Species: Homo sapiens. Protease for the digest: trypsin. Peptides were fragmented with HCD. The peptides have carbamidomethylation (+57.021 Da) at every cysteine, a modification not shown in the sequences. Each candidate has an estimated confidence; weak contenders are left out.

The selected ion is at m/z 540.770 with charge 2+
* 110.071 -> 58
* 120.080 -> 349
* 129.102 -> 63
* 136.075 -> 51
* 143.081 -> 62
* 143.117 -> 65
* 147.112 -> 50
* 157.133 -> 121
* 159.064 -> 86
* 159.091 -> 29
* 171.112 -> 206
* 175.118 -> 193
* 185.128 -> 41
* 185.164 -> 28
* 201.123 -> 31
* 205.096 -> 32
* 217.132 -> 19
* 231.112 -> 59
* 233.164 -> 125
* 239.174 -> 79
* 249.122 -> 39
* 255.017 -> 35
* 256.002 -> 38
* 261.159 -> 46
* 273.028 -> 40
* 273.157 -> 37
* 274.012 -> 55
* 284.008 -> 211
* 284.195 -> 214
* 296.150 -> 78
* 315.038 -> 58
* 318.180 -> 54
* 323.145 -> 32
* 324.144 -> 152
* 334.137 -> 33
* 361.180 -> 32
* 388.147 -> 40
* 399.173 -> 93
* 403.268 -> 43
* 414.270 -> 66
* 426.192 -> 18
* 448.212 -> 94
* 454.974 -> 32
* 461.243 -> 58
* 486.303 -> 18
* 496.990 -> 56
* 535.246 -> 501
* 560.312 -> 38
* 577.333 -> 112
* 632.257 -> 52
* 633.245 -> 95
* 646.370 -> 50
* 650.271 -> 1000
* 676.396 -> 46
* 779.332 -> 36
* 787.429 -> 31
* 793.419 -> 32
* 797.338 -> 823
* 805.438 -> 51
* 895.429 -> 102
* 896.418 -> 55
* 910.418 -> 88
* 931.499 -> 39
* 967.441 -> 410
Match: IGLFN(+0.98)SSADR, probability 0.99
Elemental formula: C46H73N13O17
Calculated monoisotopic mass: 1079.5247 Da
Matched intensity: 64%
Backbone bonds with an ion: 8 of 9
Source protein: Glycogen [starch] synthase, muscle (GYS1, P13807)
Location: 463-472
Taxon: Homo sapiens
Precursor neutral mass: 1079.525 Da
Peak annotations: 175.118 = y1; 361.180 = y3; 448.212 = y4; 535.246 = y5; 650.271 = y6; 797.338 = y7; 399.173 = y7++; 910.418 = y8; 967.441 = y9; 171.112 = b2; 284.195 = b3; 632.257 = y6-H2O; 633.245 = y6-NH3; 779.332 = y7-H2O; 143.117 = a2; 233.164 = LF-CO internal; 261.159 = LF internal; 318.180 = GLF internal; 120.080 = imm F